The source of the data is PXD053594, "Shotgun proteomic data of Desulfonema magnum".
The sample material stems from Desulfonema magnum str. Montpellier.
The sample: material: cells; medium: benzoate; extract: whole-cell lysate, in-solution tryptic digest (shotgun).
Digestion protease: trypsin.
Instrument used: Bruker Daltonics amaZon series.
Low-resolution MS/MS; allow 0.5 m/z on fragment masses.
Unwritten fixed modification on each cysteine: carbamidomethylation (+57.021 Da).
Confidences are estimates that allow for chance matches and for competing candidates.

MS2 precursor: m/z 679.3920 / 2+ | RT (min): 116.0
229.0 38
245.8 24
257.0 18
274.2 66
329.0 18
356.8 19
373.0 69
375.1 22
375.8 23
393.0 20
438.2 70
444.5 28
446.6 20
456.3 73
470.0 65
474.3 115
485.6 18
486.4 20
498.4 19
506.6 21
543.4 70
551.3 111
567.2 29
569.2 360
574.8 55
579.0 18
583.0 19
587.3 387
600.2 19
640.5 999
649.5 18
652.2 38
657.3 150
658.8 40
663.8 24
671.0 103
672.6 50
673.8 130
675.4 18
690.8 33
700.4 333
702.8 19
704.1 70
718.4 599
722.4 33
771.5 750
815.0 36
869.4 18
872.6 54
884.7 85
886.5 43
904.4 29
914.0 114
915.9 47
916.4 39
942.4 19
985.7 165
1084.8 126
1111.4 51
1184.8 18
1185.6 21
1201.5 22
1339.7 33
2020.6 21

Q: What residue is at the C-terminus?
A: R, that is, arginine.

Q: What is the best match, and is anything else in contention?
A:
1. SGEVTLMPVGIVR (0.99)

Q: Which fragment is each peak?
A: y4 444.5 | b5-H2O 456.3 | b5 474.3 | y5 543.4 | b6-H2O 569.2 | b6 587.3 | y6 640.5 | b7-H2O 700.4 | b7 718.4 | y7 771.5 | y8 884.7 | a9 886.5 | y9 985.7 | y10 1084.8

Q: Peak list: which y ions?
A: y4, y5, y6, y7, y8, y9 and y10.

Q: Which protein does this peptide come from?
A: Methyltransferase, TsaA-like (dnm_086750, A0A975BWT1), residues 8 to 20.